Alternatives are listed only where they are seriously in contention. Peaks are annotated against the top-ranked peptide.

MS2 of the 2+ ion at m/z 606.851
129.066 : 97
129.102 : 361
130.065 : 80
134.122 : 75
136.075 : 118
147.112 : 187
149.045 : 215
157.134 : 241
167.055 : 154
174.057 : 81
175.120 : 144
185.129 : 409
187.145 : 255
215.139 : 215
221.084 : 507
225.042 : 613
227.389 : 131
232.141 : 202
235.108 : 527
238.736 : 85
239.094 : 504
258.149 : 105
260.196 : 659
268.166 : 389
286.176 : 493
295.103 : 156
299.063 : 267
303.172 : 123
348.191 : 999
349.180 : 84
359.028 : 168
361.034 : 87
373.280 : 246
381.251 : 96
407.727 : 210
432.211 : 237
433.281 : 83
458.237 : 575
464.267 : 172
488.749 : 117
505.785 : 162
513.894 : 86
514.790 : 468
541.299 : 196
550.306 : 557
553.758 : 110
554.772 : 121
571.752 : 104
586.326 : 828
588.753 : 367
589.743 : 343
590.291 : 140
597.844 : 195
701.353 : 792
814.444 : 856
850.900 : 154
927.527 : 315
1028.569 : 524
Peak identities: y1 at 175.12 | y2 at 232.14 | y4 at 458.24 | y5 at 586.33 | y6 at 701.35 | y7 at 814.44 | y7++ at 407.73 | y8 at 927.53 | y8++ at 464.27 | y9 at 1028.57 | y9++ at 514.79 | y10++ at 550.31 | b2 at 185.13 | b3 at 286.18 | y9-H2O++ at 505.79 | y10-H2O++ at 541.30 | b3-H2O at 268.17 | b4-H2O at 381.25 | a2 at 157.13 | precursor-H2O++ at 597.84 | int TL-CO at 187.15 | int TL at 215.14
Likeliest peptide: IATLLDKPEGR
Probability correct: 99%
Could also be: none
Formula: C53H93N15O17
Calculated mass: 1211.6874 Da
Explained intensity: 49%
Bond coverage: 9 of 10
Source protein: Hypoxanthine-guanine phosphoribosyltransferase (hpt, Q97TC4)
Location: 125-135
Organism: Streptococcus pneumoniae
Precursor neutral mass: 1211.687 Da
Residues whose order the peaks leave open: P8-E9

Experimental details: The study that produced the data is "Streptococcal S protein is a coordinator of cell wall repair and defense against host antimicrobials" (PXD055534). Species of origin: Streptococcus pneumoniae D39. Sample conditions: strain: D39; material: cell lysate; medium: C+Y medium; time: exponential phase (OD600 0.2); extract: GFP-Trap pull-down. Digestion of the proteins employed trypsin. Measurements were performed with Orbitrap Exploris 480 as the instrument.